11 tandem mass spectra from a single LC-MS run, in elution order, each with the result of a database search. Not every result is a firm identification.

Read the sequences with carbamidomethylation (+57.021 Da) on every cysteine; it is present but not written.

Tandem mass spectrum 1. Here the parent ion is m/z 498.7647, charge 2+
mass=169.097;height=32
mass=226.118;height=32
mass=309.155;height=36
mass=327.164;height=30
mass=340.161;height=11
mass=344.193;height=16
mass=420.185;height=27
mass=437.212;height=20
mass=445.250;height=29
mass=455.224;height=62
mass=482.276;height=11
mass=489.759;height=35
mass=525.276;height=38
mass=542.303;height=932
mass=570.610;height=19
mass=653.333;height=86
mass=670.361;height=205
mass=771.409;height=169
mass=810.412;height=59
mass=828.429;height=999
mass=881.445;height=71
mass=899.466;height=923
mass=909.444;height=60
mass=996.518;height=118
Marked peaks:
ion	m/z
y5	445.250
y6	542.303
y7	670.361
y8	771.409
y9	828.429
y10	899.466
b2	169.097
b3	226.118
b4	327.164
b5	455.224
y6-17	525.276
y7-17	653.333
y9-18	810.412
b4-18	309.155
b5-18	437.212
parent-18^2	489.759
parent	996.518
int. QPGG	340.161
Leading candidate: PAGTQPGGVGR
Probability correct: 99%

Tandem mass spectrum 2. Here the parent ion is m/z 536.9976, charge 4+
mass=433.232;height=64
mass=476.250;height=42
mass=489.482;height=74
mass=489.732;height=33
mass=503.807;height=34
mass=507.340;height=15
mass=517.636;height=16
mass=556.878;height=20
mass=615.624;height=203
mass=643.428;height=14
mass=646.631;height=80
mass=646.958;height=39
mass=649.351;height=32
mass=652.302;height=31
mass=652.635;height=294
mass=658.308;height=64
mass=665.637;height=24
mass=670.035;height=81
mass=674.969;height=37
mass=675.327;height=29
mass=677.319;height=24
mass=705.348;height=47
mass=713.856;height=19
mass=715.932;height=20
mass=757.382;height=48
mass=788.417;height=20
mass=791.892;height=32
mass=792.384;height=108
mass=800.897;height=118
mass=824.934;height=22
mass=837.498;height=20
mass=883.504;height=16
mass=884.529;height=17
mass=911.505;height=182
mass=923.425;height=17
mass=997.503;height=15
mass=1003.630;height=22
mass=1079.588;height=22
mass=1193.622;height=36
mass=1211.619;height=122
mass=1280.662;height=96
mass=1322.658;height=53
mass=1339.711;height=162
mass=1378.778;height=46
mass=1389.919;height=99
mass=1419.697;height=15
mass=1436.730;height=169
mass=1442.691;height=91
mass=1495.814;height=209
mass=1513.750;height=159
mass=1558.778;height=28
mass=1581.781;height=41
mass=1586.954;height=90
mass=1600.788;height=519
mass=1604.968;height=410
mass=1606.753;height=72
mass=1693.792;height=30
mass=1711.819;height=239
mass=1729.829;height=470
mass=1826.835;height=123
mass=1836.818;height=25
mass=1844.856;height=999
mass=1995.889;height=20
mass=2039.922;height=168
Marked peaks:
ion	m/z
y10^2	649.351
y10^3	433.232
y11^3	476.250
y12	1513.750
y12^2	757.382
y13	1600.788
y13^2	800.897
y14	1729.829
y15	1844.856
y15^3	615.624
y16^3	658.308
y17^3	677.319
y8-17	1079.588
y9-17	1193.622
y10-17	1280.662
y11-17^2	705.348
y13-18^2	791.892
y13-17^2	792.384
y14-18	1711.819
y15-18	1826.835
Leading candidate: N[Deamidated]GQDESSESNWQRPRPTR
Probability correct: 60%

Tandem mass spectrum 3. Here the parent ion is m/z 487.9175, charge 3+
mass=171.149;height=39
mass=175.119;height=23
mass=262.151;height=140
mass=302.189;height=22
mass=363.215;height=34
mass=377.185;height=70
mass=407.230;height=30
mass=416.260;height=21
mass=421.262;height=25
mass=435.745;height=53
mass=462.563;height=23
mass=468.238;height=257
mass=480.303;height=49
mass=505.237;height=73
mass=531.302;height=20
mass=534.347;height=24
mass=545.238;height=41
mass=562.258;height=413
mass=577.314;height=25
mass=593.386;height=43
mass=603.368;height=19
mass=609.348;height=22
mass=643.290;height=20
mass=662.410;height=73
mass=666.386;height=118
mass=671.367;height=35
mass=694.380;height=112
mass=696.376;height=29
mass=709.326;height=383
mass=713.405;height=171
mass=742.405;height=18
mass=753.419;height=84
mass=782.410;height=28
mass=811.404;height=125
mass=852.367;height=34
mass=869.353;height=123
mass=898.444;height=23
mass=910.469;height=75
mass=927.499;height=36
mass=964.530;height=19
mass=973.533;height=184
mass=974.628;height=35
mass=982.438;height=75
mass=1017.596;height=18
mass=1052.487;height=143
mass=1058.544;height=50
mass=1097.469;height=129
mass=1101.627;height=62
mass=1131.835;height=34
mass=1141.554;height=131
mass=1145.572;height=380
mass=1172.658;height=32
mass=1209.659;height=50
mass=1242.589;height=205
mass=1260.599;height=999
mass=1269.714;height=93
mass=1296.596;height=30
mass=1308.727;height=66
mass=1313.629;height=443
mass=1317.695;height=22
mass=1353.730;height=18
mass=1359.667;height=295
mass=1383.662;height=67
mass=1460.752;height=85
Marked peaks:
ion	m/z
y1	175.119
y6	713.405
y8	927.499
y9	1058.544
y10	1145.572
y11	1260.599
y12	1359.667
y5-17	609.348
y6-17	696.376
y7-17	811.404
y8-17	910.469
y11-18	1242.589
a2	171.149
Leading candidate: VVDSMVDSPRPTR selected as M+3
Probability correct: 90%

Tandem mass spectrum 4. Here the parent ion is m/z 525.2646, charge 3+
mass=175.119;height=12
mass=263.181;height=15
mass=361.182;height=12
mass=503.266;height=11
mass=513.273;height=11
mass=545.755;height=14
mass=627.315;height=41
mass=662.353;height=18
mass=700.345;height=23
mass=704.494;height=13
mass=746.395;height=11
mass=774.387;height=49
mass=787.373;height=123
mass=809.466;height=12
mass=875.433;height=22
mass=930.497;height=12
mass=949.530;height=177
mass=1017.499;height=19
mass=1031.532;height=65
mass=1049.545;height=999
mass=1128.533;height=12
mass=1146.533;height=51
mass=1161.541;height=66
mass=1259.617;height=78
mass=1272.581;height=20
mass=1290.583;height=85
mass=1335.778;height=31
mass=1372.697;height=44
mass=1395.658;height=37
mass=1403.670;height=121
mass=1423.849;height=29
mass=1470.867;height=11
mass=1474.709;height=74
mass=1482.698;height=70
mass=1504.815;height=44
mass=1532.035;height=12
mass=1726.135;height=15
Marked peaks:
ion	m/z
y1	175.119
y3	361.182
y9^2	545.755
y10	1161.541
y11	1290.583
y12	1403.670
y13	1474.709
y11-18	1272.581
Leading candidate: VALEACVQARN[Deamidated]EGR
Probability correct: 85%
Alternative assignments: VALEACVQ[Deamidated]ARNEGR (prob. 10%)
Localization is not certain.

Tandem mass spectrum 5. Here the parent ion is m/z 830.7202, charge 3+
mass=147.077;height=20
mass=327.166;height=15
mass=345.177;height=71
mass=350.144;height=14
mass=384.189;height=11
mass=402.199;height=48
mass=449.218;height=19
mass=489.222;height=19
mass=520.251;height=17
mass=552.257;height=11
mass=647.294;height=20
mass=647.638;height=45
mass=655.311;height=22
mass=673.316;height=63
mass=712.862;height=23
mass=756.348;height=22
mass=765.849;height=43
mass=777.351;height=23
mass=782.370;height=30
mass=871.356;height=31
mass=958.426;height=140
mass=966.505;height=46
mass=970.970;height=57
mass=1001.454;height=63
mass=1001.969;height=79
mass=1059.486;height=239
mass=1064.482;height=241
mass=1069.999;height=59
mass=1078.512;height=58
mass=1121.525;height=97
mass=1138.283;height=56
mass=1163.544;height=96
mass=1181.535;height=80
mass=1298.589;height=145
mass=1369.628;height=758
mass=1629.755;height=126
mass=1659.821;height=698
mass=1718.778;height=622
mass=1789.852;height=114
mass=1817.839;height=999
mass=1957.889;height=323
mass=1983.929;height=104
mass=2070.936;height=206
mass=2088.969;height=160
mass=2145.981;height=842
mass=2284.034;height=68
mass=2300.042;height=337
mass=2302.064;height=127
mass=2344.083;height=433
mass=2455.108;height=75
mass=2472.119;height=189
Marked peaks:
ion	m/z
y1	147.077
y3	345.177
y4	402.199
y7	673.316
y11	1121.525
y24	2302.064
b10	958.426
b11	1059.486
b14	1298.589
b15	1369.628
b18	1718.778
b19	1817.839
b21^2	1001.454
b22	2088.969
b23	2145.981
b25	2344.083
y3-18	327.166
y4-18	384.189
y7-18	655.311
y11-18^2	552.257
y17-18	1629.755
y24-18	2284.034
b21-18	1983.929
b22-18	2070.936
b23-18^2	1064.482
b25-18^2	1163.544
a19	1789.852
int. PHD	350.144
int. PHDV	449.218
Leading candidate: TSPAGSARDDTPAAAPHDVPSSGPTQ
Probability correct: 90%

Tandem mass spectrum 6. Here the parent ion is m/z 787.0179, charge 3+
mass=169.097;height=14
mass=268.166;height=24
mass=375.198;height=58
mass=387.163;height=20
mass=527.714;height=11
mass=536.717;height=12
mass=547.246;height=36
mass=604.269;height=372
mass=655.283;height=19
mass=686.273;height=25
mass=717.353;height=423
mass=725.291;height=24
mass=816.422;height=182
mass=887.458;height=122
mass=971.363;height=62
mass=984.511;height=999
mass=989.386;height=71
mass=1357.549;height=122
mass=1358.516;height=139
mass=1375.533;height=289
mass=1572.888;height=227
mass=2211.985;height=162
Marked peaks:
ion	m/z
y3	375.198
y5	547.246
y6	604.269
y7	717.353
y8	816.422
y9	887.458
y10	984.511
b4	387.163
b7	655.283
b15	1375.533
b24	2211.985
b8-17	725.291
b15-17	1358.516
int. PA	169.097
int. PAV	268.166
Leading candidate: QGNSPGNSGGSESSEPAVIGGDARE
Probability correct: 90%

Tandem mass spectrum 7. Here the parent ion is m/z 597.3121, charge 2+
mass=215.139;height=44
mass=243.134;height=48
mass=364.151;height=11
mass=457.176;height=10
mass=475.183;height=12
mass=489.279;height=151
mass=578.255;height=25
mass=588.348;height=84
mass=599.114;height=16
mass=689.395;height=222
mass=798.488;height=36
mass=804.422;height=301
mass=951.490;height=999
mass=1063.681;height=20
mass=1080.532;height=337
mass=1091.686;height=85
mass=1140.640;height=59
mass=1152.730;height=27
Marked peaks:
ion	m/z
y5	489.279
y6	588.348
y7	689.395
y8	804.422
y9	951.490
y10	1080.532
b2	243.134
a2	215.139
int. FDT	364.151
Leading candidate: IEFDTVGAVSR
Probability correct: 99%

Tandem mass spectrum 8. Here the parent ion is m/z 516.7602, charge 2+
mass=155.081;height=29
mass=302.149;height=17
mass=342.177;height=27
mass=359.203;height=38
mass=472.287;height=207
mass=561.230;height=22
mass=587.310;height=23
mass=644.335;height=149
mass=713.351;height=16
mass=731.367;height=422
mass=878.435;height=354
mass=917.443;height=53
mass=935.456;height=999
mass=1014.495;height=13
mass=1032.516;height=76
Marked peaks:
ion	m/z
y3	359.203
y4	472.287
y5	587.310
y6	644.335
y7	731.367
y8	878.435
y9	935.456
b2	155.081
b3	302.149
b6	561.230
y3-17	342.177
y7-18	713.351
y9-18	917.443
parent	1032.516
Leading candidate: PGFSGDLPSR
Probability correct: 99%

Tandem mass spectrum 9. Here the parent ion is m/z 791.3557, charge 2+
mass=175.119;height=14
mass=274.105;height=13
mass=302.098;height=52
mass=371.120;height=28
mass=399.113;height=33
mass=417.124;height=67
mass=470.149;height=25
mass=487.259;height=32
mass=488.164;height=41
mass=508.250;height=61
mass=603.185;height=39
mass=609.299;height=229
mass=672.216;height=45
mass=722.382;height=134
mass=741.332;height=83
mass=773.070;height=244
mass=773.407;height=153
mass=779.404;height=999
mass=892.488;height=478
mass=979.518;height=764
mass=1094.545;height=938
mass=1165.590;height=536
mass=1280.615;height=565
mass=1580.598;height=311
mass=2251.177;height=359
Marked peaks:
ion	m/z
y1	175.119
y4	508.250
y5	609.299
y6	722.382
y7	779.404
y8	892.488
y9	979.518
y10	1094.545
y11	1165.590
y12	1280.615
b3	302.098
b4	417.124
b5	488.164
b6	603.185
b4-18	399.113
b5-18	470.149
b7-18	672.216
a3	274.105
Leading candidate: N[Deamidated]GEDADSLGLTGFER
Probability correct: 98%

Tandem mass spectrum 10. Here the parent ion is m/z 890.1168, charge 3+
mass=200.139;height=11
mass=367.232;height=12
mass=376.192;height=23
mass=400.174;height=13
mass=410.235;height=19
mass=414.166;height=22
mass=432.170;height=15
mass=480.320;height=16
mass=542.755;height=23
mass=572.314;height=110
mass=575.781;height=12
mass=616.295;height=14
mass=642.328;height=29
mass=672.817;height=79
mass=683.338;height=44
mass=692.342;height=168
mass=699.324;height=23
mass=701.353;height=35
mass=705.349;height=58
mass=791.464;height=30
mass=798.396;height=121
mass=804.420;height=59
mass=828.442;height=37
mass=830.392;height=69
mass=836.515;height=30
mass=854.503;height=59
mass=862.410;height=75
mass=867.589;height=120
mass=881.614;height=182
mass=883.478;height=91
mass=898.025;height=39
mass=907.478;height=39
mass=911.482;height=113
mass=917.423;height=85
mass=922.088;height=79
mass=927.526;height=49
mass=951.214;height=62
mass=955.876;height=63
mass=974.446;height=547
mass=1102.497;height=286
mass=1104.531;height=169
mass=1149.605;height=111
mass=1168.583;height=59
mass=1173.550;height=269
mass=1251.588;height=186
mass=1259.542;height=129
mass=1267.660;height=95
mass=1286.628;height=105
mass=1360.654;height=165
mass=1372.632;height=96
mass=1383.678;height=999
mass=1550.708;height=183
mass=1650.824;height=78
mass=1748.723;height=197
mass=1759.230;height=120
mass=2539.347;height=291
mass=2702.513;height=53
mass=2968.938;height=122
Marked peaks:
ion	m/z
y3	376.192
y5	572.314
y6	701.353
y7	830.392
y8	917.423
y9	974.446
y10	1102.497
y11	1173.550
y12	1286.628
y13	1383.678
y13^2	692.342
b5	432.170
b8	699.324
b9	798.396
b10	911.482
y6-18	683.338
y10-18^2	542.755
b5-18	414.166
b13-18	1168.583
b14-18	1267.660
a10	883.478
int. PLGV	367.232
int. PLAQ	410.235
Leading candidate: SGSEAPLGVISSTVPLAQGSEEPVSNR
Probability correct: 99%

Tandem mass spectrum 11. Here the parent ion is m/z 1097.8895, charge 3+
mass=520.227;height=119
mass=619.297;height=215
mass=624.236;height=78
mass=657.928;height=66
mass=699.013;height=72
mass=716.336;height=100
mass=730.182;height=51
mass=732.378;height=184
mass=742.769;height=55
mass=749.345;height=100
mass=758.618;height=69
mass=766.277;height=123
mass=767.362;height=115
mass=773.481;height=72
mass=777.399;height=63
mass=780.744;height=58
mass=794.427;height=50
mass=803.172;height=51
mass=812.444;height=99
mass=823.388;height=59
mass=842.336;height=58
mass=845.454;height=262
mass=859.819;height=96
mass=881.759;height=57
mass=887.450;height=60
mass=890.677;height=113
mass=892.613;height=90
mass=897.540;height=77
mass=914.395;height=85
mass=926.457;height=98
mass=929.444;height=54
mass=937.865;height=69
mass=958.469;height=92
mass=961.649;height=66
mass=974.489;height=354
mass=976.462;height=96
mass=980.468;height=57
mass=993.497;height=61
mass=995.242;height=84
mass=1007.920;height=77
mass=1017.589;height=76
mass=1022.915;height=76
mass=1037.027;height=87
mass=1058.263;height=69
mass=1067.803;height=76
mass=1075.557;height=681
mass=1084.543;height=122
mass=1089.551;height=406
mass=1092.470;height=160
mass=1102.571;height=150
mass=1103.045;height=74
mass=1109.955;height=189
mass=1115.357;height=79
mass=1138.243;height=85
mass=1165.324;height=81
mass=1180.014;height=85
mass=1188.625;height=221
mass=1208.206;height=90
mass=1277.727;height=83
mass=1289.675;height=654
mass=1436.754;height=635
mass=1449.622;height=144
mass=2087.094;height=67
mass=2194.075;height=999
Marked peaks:
ion	m/z
y5	520.227
y6	619.297
y7	732.378
y8	845.454
y9	974.489
y10	1075.557
y11	1188.625
y12	1289.675
y13	1436.754
b10	976.462
b11	1089.551
b10-18	958.469
Leading candidate: NYPSAGSSVLLPLDQANQFTLTEILVCGGAR
Probability correct: 90%

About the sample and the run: Biological source: Physcomitrium patens. Cleavage enzyme: trypsin. Measurements were performed with LTQ Orbitrap Velos as the instrument.